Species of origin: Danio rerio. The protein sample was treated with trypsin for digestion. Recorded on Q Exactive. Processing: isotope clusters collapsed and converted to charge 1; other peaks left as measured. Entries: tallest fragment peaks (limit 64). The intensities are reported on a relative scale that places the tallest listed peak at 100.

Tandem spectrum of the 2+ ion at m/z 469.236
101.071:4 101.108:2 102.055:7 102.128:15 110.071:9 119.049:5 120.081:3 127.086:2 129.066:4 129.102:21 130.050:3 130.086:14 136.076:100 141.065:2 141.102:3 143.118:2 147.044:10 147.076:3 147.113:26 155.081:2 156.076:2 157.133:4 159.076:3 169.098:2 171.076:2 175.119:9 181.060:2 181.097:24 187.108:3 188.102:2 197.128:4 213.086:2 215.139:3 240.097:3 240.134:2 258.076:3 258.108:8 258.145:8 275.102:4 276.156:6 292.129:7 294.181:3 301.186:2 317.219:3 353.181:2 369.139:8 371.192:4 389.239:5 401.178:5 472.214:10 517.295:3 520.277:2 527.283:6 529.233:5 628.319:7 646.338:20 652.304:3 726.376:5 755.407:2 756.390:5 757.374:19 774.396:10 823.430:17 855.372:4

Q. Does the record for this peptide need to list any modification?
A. No, there is none to report.

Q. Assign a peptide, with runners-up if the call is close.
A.
1. YQEQLEK: 0.99

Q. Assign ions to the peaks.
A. 147.11 = y1 | 276.16 = y2 | 389.24 = y3 | 517.30 = y4 | 646.34 = y5 | 774.40 = y6 | 292.13 = b2 | 129.10 = y1-H2O | 130.09 = y1-NH3 | 258.15 = y2-H2O | 756.39 = y6-H2O | 757.37 = y6-NH3 | 275.10 = b2-NH3 | 240.10 = QE-H2O internal | 258.11 = QE internal | 353.18 = EQL-H2O internal | 371.19 = EQL internal | 101.07 = imm(Q) | 101.11 = imm(K) | 102.06 = imm(E) | 136.08 = imm(Y)

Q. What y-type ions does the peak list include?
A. y1, y2, y3, y4, y5 and y6.

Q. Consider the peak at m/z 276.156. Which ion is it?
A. m/z 276.156: y2, the last 2 residues (EK), charge 1+.